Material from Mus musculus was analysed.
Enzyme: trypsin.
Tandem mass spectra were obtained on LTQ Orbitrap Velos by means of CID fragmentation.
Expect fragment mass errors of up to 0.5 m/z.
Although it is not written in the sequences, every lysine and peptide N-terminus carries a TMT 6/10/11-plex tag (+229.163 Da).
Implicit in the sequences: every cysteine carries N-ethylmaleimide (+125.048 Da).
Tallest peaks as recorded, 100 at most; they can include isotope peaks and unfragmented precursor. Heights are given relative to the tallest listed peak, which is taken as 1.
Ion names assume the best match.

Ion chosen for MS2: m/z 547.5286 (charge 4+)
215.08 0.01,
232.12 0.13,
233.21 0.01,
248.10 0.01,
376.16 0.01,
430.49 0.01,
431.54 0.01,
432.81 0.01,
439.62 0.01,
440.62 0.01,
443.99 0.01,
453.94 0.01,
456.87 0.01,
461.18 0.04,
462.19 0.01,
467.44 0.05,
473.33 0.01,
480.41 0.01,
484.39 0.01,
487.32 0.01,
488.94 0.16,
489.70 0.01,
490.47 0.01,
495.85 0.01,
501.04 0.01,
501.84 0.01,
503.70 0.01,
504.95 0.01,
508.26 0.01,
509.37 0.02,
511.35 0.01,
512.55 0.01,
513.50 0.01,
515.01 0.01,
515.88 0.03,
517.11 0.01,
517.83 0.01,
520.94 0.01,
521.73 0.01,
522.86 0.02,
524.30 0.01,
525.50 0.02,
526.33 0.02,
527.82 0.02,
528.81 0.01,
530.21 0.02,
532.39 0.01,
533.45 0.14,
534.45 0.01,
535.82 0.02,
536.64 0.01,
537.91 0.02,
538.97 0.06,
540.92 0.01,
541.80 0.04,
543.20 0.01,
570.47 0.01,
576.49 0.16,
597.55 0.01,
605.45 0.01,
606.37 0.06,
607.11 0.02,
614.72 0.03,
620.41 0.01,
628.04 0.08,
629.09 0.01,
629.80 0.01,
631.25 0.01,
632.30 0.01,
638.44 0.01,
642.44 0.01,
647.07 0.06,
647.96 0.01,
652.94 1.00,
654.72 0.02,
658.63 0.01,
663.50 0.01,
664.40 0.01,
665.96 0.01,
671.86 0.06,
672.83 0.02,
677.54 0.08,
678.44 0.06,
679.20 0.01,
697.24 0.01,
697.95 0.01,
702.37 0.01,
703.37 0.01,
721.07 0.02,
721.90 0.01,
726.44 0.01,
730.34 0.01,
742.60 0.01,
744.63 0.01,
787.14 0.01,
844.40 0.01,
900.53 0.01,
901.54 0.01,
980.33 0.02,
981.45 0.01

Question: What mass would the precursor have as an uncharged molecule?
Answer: 2186.085 Da, the result of (m/z minus 1.00728) times 4.

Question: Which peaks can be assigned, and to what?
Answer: 232.12 [y_2 +GR], 461.18 [y_4 +ND], 467.44 [y_6++ +KD], 606.37 [y_8++ +YD], 488.94 [b_6++], 628.04 [b_8++ +YD], 652.94 [b_12+++], 515.88 [y_7-H2O++], 576.49 [b_10+++ or y_5], 462.19 [y_4 isotope]

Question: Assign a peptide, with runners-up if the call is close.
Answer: DRFVNDYDKDNDGR 0.99

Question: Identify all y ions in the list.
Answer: y2, y4, y6 and y8.